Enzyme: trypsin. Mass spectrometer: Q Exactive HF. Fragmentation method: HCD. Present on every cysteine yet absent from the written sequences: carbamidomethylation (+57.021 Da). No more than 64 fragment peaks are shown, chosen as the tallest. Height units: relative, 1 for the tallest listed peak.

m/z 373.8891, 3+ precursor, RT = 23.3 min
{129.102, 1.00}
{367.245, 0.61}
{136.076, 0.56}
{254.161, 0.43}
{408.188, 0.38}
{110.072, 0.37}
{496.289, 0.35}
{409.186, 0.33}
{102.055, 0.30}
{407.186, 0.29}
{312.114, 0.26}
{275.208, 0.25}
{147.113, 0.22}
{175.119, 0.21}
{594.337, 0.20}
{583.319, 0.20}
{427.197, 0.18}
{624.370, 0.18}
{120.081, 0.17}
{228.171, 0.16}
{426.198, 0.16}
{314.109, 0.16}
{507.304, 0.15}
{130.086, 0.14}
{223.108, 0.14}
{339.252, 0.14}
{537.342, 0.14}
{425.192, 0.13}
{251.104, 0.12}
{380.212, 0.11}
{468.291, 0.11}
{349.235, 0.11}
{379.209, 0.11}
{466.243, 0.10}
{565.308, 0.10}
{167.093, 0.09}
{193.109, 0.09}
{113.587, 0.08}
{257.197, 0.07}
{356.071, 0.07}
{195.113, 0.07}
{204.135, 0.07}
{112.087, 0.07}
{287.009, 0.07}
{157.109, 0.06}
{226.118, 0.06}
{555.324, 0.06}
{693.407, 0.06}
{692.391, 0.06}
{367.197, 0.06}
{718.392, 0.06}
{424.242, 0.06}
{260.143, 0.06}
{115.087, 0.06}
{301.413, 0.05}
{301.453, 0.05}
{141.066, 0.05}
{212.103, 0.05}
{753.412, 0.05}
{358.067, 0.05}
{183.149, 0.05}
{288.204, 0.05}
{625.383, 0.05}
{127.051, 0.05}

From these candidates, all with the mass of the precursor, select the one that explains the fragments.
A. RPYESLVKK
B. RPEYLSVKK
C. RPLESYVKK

Selected: C, RPLESYVKK. Looking at matched b and y ions, we get 3 for A, 3 for B and 9 for C.

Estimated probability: 99%
Assignments: 129.102 [y1-H2O], 367.245 [b3], 136.076 [imm Y], 254.161 [b2], 496.289 [b4], 102.055 [imm E], 275.208 [y2], 147.113 [y1], 175.119 [b3-H2O^2+], 583.319 [b5], 624.370 [y5], 130.086 [y1-NH3], 339.252 [a3], 537.342 [y4], 468.291 [a4], 349.235 [b3-H2O], 565.308 [b5-H2O], 257.197 [y2-H2O], 112.087 [imm R-NH3], 555.324 [a5], 753.412 [y6]